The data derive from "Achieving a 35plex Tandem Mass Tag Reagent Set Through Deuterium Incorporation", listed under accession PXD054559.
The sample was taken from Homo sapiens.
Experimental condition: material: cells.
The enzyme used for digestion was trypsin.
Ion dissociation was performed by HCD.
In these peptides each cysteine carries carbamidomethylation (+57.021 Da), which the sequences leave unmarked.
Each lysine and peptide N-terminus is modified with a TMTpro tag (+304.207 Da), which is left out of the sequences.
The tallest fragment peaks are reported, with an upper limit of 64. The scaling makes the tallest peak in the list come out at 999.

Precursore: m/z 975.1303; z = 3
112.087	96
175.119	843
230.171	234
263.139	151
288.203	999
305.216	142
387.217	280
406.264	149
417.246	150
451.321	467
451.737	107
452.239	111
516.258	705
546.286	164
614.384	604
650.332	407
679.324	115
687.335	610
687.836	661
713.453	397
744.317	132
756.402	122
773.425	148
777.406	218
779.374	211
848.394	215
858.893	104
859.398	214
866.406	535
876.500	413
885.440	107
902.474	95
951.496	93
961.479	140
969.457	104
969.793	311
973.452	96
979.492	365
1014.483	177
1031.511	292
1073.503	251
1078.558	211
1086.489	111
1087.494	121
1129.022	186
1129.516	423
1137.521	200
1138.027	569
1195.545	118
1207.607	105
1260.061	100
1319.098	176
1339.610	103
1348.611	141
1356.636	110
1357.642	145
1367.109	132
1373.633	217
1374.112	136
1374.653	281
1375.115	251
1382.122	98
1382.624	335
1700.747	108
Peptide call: TEDESLVENNDNIDEEAREELR (0.99)
Modified residues: only the fixed ones; Chemical formula: C112[13C]7H192N32[15N]2O51; Theoretical neutral mass: 2922.3651 Da; Share of listed intensity explained: 61%; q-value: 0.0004; Neutral mass: 2922.369 Da
Explained peaks:
112.087 imm(R-NH3)
175.119 y1
288.203 y2
305.216 whole tag
387.217 y6 2+
406.264 b1
417.246 y3
451.737 y7 2+
452.239 y7 2+ M+1
516.258 y8 2+
546.286 y4
650.332 b3
687.335 y11 2+
687.836 y11 2+ M+1
756.402 y6-NH3
773.425 y6
779.374 b4
848.394 b5-H2O
858.893 y14 2+
866.406 b5
885.440 y7-NH3
902.474 y7
951.496 a6
961.479 b6-H2O
969.457 parent-NH3 3+
969.793 parent-NH3 3+ M+1
979.492 b6
1014.483 y8-NH3
1031.511 y8
1078.558 b7
1129.022 y19-NH3 2+
1129.516 y9-NH3
1137.521 y19 2+
1207.607 b8
1356.636 y11-NH3
1357.642 y11-NH3 M+1